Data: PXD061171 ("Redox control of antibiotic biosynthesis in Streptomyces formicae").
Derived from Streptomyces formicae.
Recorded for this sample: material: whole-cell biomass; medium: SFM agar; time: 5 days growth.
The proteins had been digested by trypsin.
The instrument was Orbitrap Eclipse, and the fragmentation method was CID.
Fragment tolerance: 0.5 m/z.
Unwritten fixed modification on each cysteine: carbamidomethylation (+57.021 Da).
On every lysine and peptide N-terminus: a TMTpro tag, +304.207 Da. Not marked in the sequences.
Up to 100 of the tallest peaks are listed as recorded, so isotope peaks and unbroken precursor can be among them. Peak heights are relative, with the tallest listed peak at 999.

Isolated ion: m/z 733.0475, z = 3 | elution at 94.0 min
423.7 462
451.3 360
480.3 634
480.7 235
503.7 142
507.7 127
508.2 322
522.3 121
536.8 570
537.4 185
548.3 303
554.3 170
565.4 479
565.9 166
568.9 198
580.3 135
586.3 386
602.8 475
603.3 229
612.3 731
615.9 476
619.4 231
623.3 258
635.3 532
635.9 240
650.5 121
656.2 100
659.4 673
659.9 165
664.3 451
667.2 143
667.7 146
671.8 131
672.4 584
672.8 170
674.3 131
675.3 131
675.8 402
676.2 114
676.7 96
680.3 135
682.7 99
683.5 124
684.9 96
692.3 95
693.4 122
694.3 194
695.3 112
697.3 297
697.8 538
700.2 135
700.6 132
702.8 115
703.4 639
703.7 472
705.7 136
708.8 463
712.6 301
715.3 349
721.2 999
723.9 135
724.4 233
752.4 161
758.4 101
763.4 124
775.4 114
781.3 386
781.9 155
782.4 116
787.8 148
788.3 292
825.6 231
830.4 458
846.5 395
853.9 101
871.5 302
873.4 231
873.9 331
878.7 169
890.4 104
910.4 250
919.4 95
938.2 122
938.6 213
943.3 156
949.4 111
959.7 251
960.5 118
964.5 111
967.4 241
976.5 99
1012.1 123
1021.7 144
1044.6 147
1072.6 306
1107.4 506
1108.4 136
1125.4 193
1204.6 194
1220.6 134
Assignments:
y4: 508.2
y5: 623.3
y6: 724.4
y7: 781.3
y8: 910.4
y9: 967.4
y11: 1125.4
b4: 775.4
b5: 846.5
b6: 959.7
b7: 1072.6
b9²⁺: 615.9
b11²⁺: 708.8
b16²⁺: 976.5
y7-H2O: 763.4
b6 iso1: 960.5
Sequences that fit:
  EELVALLGTGEGTDFDRA [0.99]
Modified residues: only the fixed ones | Mass error: -1.3 ppm | Intensity explained: 17% | Species: Streptomyces formicae | Precursor neutral mass: 2196.121 Da | Peptide ends: one end was not made by the enzyme | Order not fixed by the main ion series: E1-V4, G8-T9, F15-D16, R17-A18